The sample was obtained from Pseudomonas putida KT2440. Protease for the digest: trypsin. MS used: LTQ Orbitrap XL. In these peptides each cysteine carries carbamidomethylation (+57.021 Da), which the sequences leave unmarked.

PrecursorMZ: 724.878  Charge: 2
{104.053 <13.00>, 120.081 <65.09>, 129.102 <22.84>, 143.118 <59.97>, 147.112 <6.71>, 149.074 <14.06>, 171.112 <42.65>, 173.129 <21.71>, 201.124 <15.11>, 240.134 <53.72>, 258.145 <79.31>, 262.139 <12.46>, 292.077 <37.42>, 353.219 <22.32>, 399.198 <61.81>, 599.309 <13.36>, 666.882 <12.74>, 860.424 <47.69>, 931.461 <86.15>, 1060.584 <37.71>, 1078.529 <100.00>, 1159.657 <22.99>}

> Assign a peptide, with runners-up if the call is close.
GLSLFANFTVHDK
P(correct): 99%
Other possibilities: -

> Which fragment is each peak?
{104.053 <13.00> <unknown>, 120.081 <65.09> <imm F>, 129.102 <22.84> <y1-H2O>, 143.118 <59.97> <a2>, 147.112 <6.71> <y1>, 149.074 <14.06> <unknown>, 171.112 <42.65> <b2>, 173.129 <21.71> <int. LS-CO>, 201.124 <15.11> <int. LS>, 240.134 <53.72> <b3-H2O>, 258.145 <79.31> <b3>, 262.139 <12.46> <y2>, 292.077 <37.42> <unknown>, 353.219 <22.32> <b4-H2O>, 399.198 <61.81> <y3>, 599.309 <13.36> <y5>, 666.882 <12.74> <unknown>, 860.424 <47.69> <y7>, 931.461 <86.15> <y8>, 1060.584 <37.71> <unknown>, 1078.529 <100.00> <y9>, 1159.657 <22.99> <unknown>}

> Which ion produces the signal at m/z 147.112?
The identity of the m/z 147.112 peak is y1: the last residue (K), charge 1+.